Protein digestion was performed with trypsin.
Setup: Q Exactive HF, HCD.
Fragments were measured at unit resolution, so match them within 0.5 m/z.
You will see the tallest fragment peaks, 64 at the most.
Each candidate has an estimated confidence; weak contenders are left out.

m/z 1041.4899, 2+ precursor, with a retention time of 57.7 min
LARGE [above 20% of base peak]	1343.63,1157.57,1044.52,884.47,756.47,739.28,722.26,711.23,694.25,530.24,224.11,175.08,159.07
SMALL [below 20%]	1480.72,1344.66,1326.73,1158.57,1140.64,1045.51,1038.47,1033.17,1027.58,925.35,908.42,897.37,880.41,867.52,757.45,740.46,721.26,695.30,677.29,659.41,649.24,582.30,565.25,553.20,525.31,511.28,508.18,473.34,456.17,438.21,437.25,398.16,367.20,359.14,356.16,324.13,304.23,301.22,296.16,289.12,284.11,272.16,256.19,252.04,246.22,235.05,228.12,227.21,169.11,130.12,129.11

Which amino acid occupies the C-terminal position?
Arginine, R.

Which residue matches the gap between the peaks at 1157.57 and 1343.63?
Observed 186.06, residue mass 186.08, matched to tryptophan (W).

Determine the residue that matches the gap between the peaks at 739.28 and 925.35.
The gap amounts to 186.07; the matching residue is tryptophan (W) at residue mass 186.08.

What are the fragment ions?
y1 at 175.08, y2 at 246.22, b3-NH3 at 356.16, y3 at 359.14, y4-NH3 at 456.17, y4 at 473.34, y5 at 659.41, a6 at 711.23, b6-H2O at 721.26, b6-NH3 at 722.26, b6 at 739.28, b6 iso1 at 740.46, y6 at 756.47, y6 iso1 at 757.45, y7-NH3 at 867.52, y7 at 884.47, a7 at 897.37, b7-NH3 at 908.42, b7 at 925.35, y8-NH3 at 1027.58, b8 at 1038.47, y8 at 1044.52, y8 iso1 at 1045.51, y9-NH3 at 1140.64, y9 at 1157.57, y9 iso1 at 1158.57, y10-NH3 or b10 at 1326.73, y10 at 1343.63, y10 iso1 at 1344.66, y11 at 1480.72

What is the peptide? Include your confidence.
WGEDNHWIC(+57.02)KPWNLAR [99%]

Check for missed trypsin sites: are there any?
None present.

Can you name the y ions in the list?
y1, y2, y3, y4, y5, y6, y7, y8, y9, y10 and y11.

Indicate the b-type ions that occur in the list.
b6, b7 and b8.

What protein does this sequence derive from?
Tubulin--tyrosine ligase-like protein 12 (TTLL12, Q14166), residues 410 to 425.